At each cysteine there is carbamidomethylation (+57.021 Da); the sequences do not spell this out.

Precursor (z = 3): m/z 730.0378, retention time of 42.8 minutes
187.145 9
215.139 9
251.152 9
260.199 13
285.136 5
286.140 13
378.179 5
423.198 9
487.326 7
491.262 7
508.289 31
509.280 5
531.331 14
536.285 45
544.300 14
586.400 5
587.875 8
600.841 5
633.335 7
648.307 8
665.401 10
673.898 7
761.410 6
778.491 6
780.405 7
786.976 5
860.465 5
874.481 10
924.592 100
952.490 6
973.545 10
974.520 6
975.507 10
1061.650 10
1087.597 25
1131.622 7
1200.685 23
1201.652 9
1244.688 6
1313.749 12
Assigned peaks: {"y5": 633.335, "y6": 780.405, "y16 2+": 952.490, "b2": 285.136, "b11 2+": 648.307}
Call: FHDLRPDEVADLFQTTQR 60%
Measured neutral mass: 2187.092 Da
Probably co-isolated: IGDLHPQIVNLLK, charge 2, m/z 730.44; its peaks: y2 260.199, b3 286.140, y4 487.326, b5 536.285, b8 874.481, y8 924.592, b9 973.545, y9 1061.650, b10 1087.597, b11 1200.685

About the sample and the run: Biological source: Homo sapiens. Sample details: material: kidney biopsy, formalin-fixed paraffin-embedded; clinical group: focal segmental glomerulosclerosis (children). Peptides were produced with trypsin as the protease. Mass spectrometer: Q Exactive HF. Fragmentation method: HCD.